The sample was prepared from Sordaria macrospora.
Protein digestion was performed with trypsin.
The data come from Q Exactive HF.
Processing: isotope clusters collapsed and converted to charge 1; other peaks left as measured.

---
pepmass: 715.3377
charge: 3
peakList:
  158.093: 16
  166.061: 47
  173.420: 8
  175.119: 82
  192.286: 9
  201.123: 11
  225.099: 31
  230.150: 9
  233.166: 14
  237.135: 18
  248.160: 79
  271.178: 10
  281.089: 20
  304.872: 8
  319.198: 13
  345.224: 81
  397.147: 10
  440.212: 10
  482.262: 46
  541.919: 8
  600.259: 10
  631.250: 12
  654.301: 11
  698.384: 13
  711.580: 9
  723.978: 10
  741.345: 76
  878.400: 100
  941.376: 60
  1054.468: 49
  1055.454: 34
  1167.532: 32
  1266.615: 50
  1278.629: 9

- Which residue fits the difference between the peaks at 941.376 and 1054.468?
  Taking the difference yields 113.092, in agreement with leucine or isoleucine (L/I), residue mass 113.084.

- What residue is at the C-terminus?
  That is lysine (K).

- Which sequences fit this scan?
  [+27.9949]-HDYRPEDLIVHSGDYATK
Confidence: 90%

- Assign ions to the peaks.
  y8 = 878.400, y2 = 248.160, y7 = 741.345, b7 = 941.376, b10 = 1266.615, b8 = 1054.468, b1 = 166.061, y4 = 482.262, b9 = 1167.532, int HS = 225.099, b2 = 281.089, int VH = 237.135, y3 = 319.198, int HSGD = 397.147, b4 = 600.259, y2-H2O = 230.150

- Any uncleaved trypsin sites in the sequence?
  There are none.

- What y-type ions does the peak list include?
  y2, y3, y4, y7 and y8.

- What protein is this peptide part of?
  Formate dehydrogenase (SMACR_02657, A0A8S9A2M9), residues 413 to 430.